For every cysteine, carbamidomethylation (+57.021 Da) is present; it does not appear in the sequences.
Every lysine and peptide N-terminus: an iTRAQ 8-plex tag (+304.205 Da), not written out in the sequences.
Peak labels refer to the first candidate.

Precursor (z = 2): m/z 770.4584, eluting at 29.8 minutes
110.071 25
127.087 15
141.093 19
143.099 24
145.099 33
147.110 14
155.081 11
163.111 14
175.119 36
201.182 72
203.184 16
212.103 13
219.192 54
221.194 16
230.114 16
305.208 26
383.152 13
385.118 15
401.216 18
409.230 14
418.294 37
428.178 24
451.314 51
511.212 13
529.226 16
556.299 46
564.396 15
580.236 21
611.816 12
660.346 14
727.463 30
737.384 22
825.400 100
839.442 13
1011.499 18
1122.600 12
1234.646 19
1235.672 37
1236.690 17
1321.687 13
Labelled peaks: 110.071 [imm H]; 305.208 [whole tag]; 418.294 [b1+]; 451.314 [y1+]; 564.396 [y2+]; 839.442 [b4+]; 1122.600 [y6+]
Proposed peptide: IYEEHLK (prob. 0.90)
Molecular formula: C57[13C]14H114N16[15N]2O19
Calculated mass: 1538.8918 Da
Backbone bonds with an ion: 4 of 6
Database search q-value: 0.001
Precursor neutral mass: 1538.902 Da

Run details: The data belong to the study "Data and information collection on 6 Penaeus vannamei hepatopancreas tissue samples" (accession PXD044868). The sample comes from Penaeus vannamei. Conditions of this sample: material: hepatopancreas; treatment: white spot syndrome virus infection; time: 12 h post infection. Protein cleavage by trypsin. Data acquired on Q Exactive HF.